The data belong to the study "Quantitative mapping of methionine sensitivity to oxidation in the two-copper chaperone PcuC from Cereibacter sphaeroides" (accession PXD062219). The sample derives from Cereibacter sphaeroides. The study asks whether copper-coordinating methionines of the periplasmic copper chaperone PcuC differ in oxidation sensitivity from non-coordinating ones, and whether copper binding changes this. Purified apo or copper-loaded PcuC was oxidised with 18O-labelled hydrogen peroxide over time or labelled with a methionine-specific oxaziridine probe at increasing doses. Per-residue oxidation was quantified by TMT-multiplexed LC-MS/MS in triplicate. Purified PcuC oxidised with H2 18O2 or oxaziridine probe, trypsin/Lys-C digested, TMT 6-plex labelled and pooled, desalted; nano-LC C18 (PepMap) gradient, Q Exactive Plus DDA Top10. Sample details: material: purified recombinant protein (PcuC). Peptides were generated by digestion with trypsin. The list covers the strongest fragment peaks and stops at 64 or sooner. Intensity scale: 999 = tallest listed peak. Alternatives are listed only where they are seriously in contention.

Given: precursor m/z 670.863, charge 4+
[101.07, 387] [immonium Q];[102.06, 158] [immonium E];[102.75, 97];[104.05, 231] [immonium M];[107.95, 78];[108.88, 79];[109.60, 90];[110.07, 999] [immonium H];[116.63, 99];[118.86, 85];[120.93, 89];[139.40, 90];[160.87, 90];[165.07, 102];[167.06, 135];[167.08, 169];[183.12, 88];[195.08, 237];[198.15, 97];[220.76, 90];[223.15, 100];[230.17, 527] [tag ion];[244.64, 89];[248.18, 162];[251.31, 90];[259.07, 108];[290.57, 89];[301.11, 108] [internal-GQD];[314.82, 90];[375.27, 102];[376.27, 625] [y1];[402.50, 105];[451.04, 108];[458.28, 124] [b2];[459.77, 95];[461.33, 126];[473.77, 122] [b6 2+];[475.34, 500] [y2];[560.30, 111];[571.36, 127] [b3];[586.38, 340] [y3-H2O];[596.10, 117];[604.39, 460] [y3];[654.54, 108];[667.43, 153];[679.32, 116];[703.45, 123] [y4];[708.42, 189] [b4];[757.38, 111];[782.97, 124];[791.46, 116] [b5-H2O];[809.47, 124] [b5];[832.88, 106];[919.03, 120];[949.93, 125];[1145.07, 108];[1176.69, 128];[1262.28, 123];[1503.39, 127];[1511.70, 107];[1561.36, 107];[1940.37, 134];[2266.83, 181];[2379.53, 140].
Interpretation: [TMT6plex]-VELHTHLAGQDGVMQMVEVK[TMT6plex] picked at isotope +1 [0.70]; alternatively [TMT6plex]-VELHTHLAGQ[Deamidated]DGVMQMVEVK[TMT6plex] [0.10]; alternatively [TMT6plex]-VELHTHLAGQDGVMQ[Deamidated]MVEVK[TMT6plex] [0.05]
Source protein: Copper chaperone PCu(A)C (RSP_2017, Q3J4W6)
Neutral mass: 2679.423 Da (M+1 peak)